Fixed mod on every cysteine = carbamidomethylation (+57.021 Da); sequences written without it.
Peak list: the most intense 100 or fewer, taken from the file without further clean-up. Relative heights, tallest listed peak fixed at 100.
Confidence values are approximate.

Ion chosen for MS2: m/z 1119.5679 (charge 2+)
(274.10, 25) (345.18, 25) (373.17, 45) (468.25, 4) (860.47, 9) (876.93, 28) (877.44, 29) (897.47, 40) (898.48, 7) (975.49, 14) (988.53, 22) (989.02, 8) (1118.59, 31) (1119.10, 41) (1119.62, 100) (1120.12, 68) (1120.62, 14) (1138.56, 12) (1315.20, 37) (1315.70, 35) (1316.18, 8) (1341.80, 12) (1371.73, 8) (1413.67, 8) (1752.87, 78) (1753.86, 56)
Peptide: SEGVIPLEQFYN[Deamidated]EAGELTIK, probable, 90%
Formula: C101H156N22O35 | Error: +4.9 ppm | Share of listed intensity explained: 44% | Bond coverage: 7 of 19 | Source protein: 30S ribosomal protein S1 (rpsA, Q88M03) | Location: 62-81 | Organism: Pseudomonas putida | Order taken from the database: S1-G3, P6-E8, Q9-F10, E13-K20
Fragment annotation: 274.10 (b3), 345.18 (a4), 373.17 (b4), 468.25 (b5-H2O), 860.47 (y8), 876.93 (y15^2), 877.44 (y15^2+i), 975.49 (y9), 1138.56 (y10), 1413.67 (y12), 1752.87 (y15), 1753.86 (y15+i)

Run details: Source organism: Pseudomonas putida KT2440. Sample details: strain: PaW85 (KT2440 isogenic); material: whole cells; genotype: truA deletion; medium: M9 glucose + casamino acids; time: mid-log phase. Digested with trypsin. These spectra were measured on LTQ Orbitrap XL.